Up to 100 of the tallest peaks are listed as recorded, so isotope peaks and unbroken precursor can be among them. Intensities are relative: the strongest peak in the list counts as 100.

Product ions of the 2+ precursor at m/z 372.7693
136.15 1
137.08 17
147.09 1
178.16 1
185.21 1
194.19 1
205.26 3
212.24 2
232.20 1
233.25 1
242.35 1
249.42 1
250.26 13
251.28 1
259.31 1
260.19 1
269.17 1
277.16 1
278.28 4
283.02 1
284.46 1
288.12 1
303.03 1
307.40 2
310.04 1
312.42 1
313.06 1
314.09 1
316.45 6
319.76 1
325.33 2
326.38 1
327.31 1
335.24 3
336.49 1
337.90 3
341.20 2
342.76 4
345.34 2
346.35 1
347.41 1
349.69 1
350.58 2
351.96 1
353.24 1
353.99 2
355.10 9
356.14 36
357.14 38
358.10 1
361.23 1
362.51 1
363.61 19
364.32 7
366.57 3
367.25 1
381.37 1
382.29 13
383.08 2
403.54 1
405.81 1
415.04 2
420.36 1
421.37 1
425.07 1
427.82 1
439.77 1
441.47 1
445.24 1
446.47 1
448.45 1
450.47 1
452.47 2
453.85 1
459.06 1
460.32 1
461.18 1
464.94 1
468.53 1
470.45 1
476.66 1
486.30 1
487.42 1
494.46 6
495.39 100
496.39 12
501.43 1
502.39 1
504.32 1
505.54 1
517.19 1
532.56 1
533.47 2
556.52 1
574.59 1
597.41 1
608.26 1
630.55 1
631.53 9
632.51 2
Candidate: K(+8)LIVAGK(+8)
Estimated confidence: fair, 80%
Alternative assignments: LK(+8)IVAGK(+8) [speculative, 10%]
The order of two neighbouring residues is in doubt.
Ion assignments under the best match:
mz,ion
495.39,y5
363.61,precursor-H2O^2
137.08,y1-H2O
250.26,b2
382.29,y4
496.39,y5 iso1
335.24,a3
212.24,y2

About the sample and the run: The analysed material came from Mus musculus. The sample: strain: MIN6; material: cell lysate; treatment: RNA pull-down; bait: Pax6os1 (heavy) mixed with Slc16a1 3' UTR control (light). The proteins were cleaved with trypsin. MS instrument: Orbitrap Fusion | fragmentation: CID. The fragment scans are low resolution (about ±0.5 m/z).